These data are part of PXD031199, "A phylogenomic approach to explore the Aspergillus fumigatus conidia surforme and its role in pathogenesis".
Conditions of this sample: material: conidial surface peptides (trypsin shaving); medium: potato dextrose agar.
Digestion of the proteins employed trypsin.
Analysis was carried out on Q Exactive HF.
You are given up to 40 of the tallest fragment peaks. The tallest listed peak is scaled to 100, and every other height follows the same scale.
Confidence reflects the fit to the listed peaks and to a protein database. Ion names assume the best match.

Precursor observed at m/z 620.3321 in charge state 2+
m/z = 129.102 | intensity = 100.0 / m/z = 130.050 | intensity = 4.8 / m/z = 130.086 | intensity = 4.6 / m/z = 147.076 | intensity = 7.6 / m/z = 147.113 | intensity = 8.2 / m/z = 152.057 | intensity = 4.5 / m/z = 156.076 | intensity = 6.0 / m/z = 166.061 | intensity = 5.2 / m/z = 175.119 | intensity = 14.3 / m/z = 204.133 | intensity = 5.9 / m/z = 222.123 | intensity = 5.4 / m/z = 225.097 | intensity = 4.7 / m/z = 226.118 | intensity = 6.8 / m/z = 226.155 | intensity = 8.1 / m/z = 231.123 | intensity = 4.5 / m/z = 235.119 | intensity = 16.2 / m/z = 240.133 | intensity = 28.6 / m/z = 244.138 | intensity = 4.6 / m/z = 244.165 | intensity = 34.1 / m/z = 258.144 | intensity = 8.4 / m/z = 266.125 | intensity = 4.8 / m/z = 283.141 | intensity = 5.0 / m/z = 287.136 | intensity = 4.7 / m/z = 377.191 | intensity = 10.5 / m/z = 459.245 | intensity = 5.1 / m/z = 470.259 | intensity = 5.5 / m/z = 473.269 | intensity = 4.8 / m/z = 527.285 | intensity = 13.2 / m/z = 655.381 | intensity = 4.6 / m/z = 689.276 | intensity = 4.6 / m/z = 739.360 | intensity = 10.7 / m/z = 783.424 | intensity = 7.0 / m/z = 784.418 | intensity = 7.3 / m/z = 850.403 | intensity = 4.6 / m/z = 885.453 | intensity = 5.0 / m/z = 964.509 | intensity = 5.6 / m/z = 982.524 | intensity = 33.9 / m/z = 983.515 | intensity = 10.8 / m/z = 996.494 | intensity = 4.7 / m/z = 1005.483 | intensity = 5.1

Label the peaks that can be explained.
147.113: y1 | 244.165: y2 | 470.259: y4 | 527.285: y5 | 655.381: y6 | 784.418: y7 | 885.453: y8 | 982.524: y9 | 258.144: b2 | 996.494: b9 | 129.102: y1-H2O | 130.086: y1-NH3 | 226.155: y2-H2O | 964.509: y9-H2O | 240.133: b2-H2O | 377.191: b7-NH3^2

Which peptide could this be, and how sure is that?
{"KEPTEKGPEPK": 0.99}

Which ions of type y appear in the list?
y1, y2, y4, y5, y6, y7, y8 and y9.

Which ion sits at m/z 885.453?
The signal at m/z 885.453 corresponds to y8, namely the last 8 residues (TEKGPEPK), charge 1+.

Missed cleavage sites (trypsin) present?
Yes: after K1 and K6 (2 in all).